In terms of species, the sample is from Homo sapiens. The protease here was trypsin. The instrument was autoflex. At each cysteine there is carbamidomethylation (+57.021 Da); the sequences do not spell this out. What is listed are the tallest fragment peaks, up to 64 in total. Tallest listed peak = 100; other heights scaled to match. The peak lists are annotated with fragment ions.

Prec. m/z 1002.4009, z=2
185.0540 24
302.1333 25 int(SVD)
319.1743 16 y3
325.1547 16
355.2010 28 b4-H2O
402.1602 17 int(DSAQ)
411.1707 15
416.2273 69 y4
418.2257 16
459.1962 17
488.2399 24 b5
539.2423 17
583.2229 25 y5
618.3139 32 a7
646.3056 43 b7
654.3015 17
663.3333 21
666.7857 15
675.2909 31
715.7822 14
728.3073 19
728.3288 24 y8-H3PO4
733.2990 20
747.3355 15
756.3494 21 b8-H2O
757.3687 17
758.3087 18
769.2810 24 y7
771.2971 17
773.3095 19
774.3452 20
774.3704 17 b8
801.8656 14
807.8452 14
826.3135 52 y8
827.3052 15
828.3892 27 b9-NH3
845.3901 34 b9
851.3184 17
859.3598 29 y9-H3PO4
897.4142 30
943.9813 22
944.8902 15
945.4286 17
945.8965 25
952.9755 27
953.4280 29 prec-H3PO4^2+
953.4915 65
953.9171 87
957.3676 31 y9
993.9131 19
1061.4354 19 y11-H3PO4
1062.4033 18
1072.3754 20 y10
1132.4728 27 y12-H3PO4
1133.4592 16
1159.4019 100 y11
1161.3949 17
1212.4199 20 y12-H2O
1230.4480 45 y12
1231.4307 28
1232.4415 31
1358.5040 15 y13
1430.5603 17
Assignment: VSSVDSAQASDMGGES(+79.97)PGSR, confident, 99%
Elemental formula: C74H123N24O37PS | Error: -3.3 ppm | Intensity explained: 49% | Organism: Homo sapiens | Observed mass: 2002.787 Da | Termini: one end was not made by the enzyme | Order not fixed by the main ion series: V1-D5, S6-A7, G14-E15, G18-R20